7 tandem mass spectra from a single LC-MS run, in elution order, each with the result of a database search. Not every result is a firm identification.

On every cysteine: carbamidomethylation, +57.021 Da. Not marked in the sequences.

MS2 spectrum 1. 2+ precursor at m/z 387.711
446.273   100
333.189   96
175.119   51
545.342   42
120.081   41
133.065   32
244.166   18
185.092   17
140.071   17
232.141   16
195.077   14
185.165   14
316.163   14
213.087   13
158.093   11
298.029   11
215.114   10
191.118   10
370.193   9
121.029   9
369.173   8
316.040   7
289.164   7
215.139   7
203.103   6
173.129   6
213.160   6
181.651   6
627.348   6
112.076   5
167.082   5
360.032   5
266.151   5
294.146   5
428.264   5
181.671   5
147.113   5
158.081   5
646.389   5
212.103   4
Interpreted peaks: 147.11 -> y1 | 244.17 -> y2 | 627.35 -> y6 | 191.12 -> a2 | 120.08 -> imm. F
First choice: FANPTPK (confidence 0.90)
Mods: none
Theoretical neutral mass: 773.4072 Da
Precursor neutral mass: 773.407 Da

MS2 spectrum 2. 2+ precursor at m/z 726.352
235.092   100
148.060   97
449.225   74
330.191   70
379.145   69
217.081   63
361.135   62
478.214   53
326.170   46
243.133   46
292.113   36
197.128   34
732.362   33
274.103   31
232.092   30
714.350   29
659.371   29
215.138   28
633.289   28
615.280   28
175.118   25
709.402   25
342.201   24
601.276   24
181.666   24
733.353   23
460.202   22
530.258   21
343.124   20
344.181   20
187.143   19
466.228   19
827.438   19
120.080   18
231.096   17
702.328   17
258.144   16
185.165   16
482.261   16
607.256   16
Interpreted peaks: 148.06 -> y1 | 235.09 -> y2 | 292.11 -> y3 | 379.15 -> y4 | 478.21 -> y5 | 607.26 -> y6 | 215.14 -> b2 | 344.18 -> b3 | 633.29 -> b6 | 732.36 -> b7 | 217.08 -> y2-H2O | 274.10 -> y3-H2O | 361.14 -> y4-H2O | 460.20 -> y5-H2O | 702.33 -> y7-H2O | 197.13 -> b2-H2O | 326.17 -> b3-H2O | 615.28 -> b6-H2O | 714.35 -> b7-H2O | 827.44 -> b8-H2O | 187.14 -> a2 | 231.10 -> int TE | 232.09 -> int SGS | 243.13 -> int LE | 258.14 -> int SAV | 342.20 -> int VLE
First choice: LTEMSAVLEVSGSE (confidence 0.99)
Mods: none
Theoretical neutral mass: 1450.6861 Da
Precursor neutral mass: 1450.689 Da

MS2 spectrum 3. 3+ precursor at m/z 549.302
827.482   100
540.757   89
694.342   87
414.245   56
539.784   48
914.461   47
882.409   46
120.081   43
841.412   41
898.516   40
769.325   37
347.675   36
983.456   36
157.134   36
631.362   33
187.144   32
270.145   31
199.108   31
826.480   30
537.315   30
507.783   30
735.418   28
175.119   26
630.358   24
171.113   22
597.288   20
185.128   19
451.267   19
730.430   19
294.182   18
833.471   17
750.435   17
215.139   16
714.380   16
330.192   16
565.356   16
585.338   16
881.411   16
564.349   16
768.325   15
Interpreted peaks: 175.12 -> y1 | 537.32 -> y5 | 735.42 -> y7
First choice: AALDATTIGPPTPPPAR (confidence 0.60)
Precursor neutral mass: 1644.884 Da

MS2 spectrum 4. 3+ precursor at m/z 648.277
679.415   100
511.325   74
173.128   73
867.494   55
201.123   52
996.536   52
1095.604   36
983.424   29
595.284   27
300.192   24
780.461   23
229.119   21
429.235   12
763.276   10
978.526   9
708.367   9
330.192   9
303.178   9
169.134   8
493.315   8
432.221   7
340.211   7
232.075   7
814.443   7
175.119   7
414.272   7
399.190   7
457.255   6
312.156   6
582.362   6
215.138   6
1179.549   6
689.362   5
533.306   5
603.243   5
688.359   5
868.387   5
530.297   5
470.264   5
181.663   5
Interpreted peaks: 175.12 -> y1 | 303.18 -> y3 | 432.22 -> y4 | 595.28 -> y5 | 708.37 -> y6 | 983.42 -> y8 | 1179.55 -> y10 | 232.08 -> b2 | 603.24 -> b5 | 763.28 -> b6
First choice: ACIEECPVDCIYEGAR picked at isotope +1 (confidence 0.90)
Mods: only the fixed ones
Theoretical neutral mass: 1940.8067 Da
Precursor neutral mass: 1941.809 Da (M+1 peak)
Looks chimeric with: SIVESTPAPPGIK, charge 2, m/z 648.36; its peaks: 201.12 -> b2 | 300.19 -> b3 | 414.27 -> y4 | 429.24 -> b4 | 511.33 -> y5 | 582.36 -> y6 | 679.42 -> y7 | 780.46 -> y8 | 867.49 -> y9 | 996.54 -> y10 | 1095.60 -> y11

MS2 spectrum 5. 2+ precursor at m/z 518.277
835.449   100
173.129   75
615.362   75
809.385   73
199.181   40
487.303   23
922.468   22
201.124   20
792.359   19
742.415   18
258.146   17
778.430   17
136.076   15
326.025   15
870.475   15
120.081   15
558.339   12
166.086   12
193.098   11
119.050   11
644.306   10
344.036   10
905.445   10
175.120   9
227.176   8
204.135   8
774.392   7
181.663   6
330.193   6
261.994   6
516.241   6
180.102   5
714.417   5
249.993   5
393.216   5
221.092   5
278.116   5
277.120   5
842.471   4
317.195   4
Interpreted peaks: 166.09 -> y1 | 809.39 -> y6 | 922.47 -> y7 | 227.18 -> b2 | 742.42 -> b6 | 870.48 -> b7 | 277.12 -> y2-NH3 | 792.36 -> y6-NH3 | 905.45 -> y7-NH3 | 199.18 -> a2 | 714.42 -> a6 | 516.24 -> int TREE | 120.08 -> imm. F
First choice: IITREEQF (confidence 0.99)
Mods: none
Theoretical neutral mass: 1034.5397 Da
Precursor neutral mass: 1034.539 Da
Looks chimeric with: SLGYGAGLAAR, charge 2, m/z 518.28; its peaks: 175.12 -> y1 | 201.12 -> b2 | 258.15 -> b3 | 317.20 -> y3 | 487.30 -> y5 | 558.34 -> y6 | 615.36 -> y7 | 778.43 -> y8 | 835.45 -> y9

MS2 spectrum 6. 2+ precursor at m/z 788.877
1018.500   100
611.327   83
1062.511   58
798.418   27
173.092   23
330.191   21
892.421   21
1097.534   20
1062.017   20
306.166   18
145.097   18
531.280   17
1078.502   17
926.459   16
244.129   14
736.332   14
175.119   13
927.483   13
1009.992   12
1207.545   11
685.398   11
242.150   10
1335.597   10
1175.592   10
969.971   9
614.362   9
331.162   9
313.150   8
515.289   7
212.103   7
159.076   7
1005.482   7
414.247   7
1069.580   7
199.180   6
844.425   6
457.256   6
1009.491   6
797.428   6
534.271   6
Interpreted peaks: 175.12 -> y1 | 534.27 -> y4 | 736.33 -> y6 | 892.42 -> y8 | 1078.50 -> y9 | 1207.55 -> y10 | 1335.60 -> y11 | 242.15 -> b2
First choice: IQQEWGVSDEVMR (confidence 0.90)
Mods: none
Theoretical neutral mass: 1575.7351 Da
Precursor neutral mass: 1575.739 Da
Looks chimeric with: TAASPSPSRPQSSSNNSVPGAPNR, charge 3, m/z 789.39; its peaks: 173.09 -> b2 | 244.13 -> b3 | 331.16 -> b4 | 457.26 -> y4 | 611.33 -> y6 | 797.43 -> y8

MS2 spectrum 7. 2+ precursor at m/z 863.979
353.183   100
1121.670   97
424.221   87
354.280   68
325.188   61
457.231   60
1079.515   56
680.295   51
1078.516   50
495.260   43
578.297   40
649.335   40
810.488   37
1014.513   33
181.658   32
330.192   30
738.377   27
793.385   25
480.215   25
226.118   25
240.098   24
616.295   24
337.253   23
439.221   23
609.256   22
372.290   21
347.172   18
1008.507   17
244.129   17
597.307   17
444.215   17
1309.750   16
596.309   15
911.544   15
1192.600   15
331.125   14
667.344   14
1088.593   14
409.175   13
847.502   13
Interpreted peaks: 810.49 -> y8 | 911.54 -> y9 | 1121.67 -> y11 | 1309.75 -> y13 | 347.17 -> b3
First choice: AQFASTPLTPAAPIVSR (confidence 0.90)
Mods: none
Theoretical neutral mass: 1725.9414 Da
Precursor neutral mass: 1725.943 Da

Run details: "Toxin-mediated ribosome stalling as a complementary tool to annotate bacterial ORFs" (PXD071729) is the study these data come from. Sample: Mycobacterium tuberculosis H37Rv. The proteins had been digested by trypsin. Analysis was carried out on Orbitrap Eclipse.